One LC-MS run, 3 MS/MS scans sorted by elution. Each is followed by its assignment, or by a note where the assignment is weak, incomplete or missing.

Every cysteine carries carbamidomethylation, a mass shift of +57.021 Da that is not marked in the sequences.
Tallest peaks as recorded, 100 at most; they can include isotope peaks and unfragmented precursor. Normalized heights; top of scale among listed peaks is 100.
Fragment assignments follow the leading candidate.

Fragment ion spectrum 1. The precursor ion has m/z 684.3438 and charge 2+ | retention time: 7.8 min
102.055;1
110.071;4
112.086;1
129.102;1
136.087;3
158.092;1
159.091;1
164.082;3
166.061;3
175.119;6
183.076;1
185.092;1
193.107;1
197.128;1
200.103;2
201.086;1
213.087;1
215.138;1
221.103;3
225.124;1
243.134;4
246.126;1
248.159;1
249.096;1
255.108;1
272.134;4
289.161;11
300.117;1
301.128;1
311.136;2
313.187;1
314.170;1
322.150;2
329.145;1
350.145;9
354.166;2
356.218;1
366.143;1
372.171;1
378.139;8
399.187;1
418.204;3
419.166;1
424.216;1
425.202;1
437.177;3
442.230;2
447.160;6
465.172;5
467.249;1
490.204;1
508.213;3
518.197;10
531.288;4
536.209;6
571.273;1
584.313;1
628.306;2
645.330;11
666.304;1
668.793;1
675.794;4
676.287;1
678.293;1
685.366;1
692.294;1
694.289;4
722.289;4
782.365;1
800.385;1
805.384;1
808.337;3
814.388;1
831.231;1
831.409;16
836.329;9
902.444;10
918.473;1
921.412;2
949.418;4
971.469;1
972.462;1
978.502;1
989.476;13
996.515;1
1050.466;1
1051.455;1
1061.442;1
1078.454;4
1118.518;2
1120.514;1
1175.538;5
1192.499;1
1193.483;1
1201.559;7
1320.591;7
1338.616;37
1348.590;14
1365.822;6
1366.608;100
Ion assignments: no ion series assigned
Candidate: no confident match

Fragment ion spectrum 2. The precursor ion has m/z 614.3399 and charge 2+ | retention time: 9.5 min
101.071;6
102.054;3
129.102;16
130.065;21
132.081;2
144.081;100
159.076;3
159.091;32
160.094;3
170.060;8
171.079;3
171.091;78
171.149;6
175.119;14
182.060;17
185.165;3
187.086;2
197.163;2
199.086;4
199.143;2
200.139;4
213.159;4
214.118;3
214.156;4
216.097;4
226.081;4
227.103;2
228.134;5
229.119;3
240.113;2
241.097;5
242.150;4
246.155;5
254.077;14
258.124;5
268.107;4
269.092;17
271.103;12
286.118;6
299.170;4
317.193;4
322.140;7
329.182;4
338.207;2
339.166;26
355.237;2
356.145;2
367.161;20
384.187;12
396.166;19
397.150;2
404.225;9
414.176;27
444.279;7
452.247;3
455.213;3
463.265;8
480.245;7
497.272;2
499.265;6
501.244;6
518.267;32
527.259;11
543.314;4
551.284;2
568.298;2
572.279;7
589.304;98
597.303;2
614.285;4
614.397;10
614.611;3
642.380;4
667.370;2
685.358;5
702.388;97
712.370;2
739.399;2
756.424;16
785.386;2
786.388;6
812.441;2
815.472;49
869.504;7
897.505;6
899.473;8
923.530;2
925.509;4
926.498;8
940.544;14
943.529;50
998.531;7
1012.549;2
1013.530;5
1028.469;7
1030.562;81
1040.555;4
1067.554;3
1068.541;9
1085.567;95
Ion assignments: no ion series assigned
Candidate: no confident match

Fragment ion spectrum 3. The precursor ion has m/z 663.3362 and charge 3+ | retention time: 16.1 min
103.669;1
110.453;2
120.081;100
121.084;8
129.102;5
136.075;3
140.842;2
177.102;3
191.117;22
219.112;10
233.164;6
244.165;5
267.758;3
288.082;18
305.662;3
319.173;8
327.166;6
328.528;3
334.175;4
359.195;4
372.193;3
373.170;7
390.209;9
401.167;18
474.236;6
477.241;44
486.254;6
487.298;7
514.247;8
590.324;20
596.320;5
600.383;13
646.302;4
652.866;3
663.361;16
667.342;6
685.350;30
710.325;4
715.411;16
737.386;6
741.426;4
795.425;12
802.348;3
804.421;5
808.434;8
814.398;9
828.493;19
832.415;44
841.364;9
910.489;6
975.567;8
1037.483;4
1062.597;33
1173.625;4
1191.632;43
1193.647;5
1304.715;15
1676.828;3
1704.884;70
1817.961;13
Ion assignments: no ion series assigned
Candidate: no reliable match

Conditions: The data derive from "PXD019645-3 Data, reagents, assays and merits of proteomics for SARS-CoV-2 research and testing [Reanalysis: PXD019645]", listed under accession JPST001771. Experimental condition: material: cells. Protease: trypsin. Tandem mass spectra were obtained on Orbitrap Fusion Lumos.